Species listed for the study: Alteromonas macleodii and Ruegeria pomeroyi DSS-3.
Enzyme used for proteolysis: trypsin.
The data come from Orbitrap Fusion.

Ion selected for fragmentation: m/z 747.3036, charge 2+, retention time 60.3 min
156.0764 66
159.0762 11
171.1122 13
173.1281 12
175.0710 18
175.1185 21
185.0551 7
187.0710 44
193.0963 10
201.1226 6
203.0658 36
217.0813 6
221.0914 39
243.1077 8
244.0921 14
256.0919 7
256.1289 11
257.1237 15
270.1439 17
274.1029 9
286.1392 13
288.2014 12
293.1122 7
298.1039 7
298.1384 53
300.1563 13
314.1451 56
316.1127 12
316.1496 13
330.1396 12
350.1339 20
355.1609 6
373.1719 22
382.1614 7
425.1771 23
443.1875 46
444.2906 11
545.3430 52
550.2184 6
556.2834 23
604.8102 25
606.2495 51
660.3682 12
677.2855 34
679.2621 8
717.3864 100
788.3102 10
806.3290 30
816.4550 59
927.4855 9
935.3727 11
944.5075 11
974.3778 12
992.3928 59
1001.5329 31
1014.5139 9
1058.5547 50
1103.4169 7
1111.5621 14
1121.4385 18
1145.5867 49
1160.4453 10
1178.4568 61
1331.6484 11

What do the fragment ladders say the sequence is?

Precursor: m/z 747.3036; charge: 2+; neutral mass: 1492.593 Da.

y series read C-terminus first; origin at water plus a proton (19.018):
y1 156.0764: +137.0586 = H
y2 257.1237: +101.0473 = T
y3 314.1451: +57.0214 = G
y4 443.1875: +129.0424 = E
y5 606.2495: +163.0620 = Y
y6 677.2855: +71.0360 = A
y7 806.3290: +129.0435 = E
y8 935.3727: +129.0437 = E
y9 992.3928: +57.0201 = G
y10 1121.4385: +129.0457 = E
y11 1178.4568: +57.0183 = G
The gap from the last y ion to the whole peptide (MH+) is 315.14, which corresponds to an unassigned stretch

The b series goes from the N-terminus, and its starting value is a proton (1.007):
b2 203.0658: +202.0585 = perhaps A + M, or D + S (order unknown)
b3 316.1496: +113.0838 = L/I
b4 373.1719: +57.0223 = G

These steps get as far as (202.0585 Da)LGEGEEAYEGTH, leaving the gaps open. L stands for leucine or isoleucine, which have the same mass.

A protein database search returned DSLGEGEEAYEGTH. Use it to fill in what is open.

- DS: calculated 202.059, observed 202.0585
Its calculated mass is 1492.595 Da, and the precursor gives 1492.593.

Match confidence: 99%
Labelled peaks: y1 (156.0764), y2 (257.1237), y3 (314.1451), y4 (443.1875), y5 (606.2495), y6 (677.2855), y7 (806.3290), y8 (935.3727), y9 (992.3928), y10 (1121.4385), y11 (1178.4568), b2 (203.0658), b3 (316.1496), b4 (373.1719), y4-H2O (425.1771), y9-H2O (974.3778), y10-H2O (1103.4169), y11-H2O (1160.4453), b2-H2O (185.0551), b3-H2O (298.1384), b4-H2O (355.1609), a2 (175.0710), int(GT) (159.0762), int(LG) (171.1122), int(SL-CO) (173.1281), int(GE) (187.0710), int(SL) (201.1226), int(GEG) (244.0921), int(YE) (293.1122), int(EGE-H2O) (298.1039), int(LGE) (300.1563), int(EGE) (316.1127), int(YEG) (350.1339)